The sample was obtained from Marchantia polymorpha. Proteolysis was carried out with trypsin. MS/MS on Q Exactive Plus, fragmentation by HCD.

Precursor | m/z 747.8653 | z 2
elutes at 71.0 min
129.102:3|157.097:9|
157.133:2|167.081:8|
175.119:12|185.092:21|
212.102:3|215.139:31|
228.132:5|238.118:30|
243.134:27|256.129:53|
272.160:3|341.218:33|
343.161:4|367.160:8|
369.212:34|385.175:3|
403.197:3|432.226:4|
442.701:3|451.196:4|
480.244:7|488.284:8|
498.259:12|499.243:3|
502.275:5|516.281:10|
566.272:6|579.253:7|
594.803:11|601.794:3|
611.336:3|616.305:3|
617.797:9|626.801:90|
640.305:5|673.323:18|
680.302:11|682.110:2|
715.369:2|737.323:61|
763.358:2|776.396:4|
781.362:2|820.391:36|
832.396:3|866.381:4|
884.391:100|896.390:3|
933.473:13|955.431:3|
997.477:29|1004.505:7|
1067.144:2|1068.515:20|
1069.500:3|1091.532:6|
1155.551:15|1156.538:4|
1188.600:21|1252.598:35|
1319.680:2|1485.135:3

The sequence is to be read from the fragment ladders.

The precursor appears at m/z 747.8653 with charge 2+; its neutral mass is 1493.716 Da.

For the y series, read from the C-terminus and start from water plus a proton (19.018):
y1 175.119: +156.101 = R
y3 451.196: +276.077 = a gap that fits E + M(+15.99) (order open)
y4 579.253: +128.057 = Q
y5 680.302: +101.049 = T
y6 737.323: +57.021 = G
y7 884.391: +147.068 = F
y8 997.477: +113.086 = L/I
y9 1068.515: +71.038 = A
y10 1155.551: +87.036 = S
y11 1252.598: +97.047 = P
Gap between the last y ion and the whole peptide (MH+): 242.13 = a gap that fits E + L/I, or K + N (order open)

b ladder, read from the N-terminal end, beginning with a proton (1.007):
b2 243.134: +242.127 = a gap that fits E + L/I, or K + N (order open)
b? 498.259: +255.125 = an open gap
b? 611.336: +113.077 = L/I

What the steps support is [242.127]PSALFGTQ[276.077]R; they leave the rest open. L stands for leucine or isoleucine, which have the same mass.

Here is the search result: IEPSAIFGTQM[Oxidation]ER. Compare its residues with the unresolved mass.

IE accounts for the 242.127 gap (calc. 242.127).
M[Oxidation]E accounts for the 276.077 gap (calc. 276.078).
The whole peptide comes to 1493.718 Da, against 1493.716 measured.

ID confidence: firm, 99%
What each peak is: [(884.391, "y7"), (626.801, "y11++"), (737.323, "y6"), (256.129, "internal-PSA"), (820.391, "y7-CH4SO"), (1252.598, "y11"), (369.212, "internal-PSAI"), (215.139, "a2"), (238.118, "internal-PSA-H2O"), (997.477, "y8"), (243.134, "b2"), (1188.600, "y11-CH4SO"), (185.092, "internal-PS"), (1068.515, "y9"), (673.323, "y6-CH4SO"), (1155.551, "y10"), (933.473, "y8-CH4SO"), (498.259, "b5"), (175.119, "y1"), (594.803, "y11-CH4SO++"), (680.302, "y5"), (516.281, "internal-PSAIF"), (617.797, "y11-H2O++"), (157.097, "internal-PS-CO"), (167.081, "internal-PS-H2O"), (579.253, "y4"), (480.244, "b5-H2O"), (866.381, "y7-H2O"), (451.196, "y3"), (611.336, "b6"), (442.701, "y7++"), (272.160, "internal-SAI"), (499.243, "y8++"), (616.305, "y5-CH4SO")]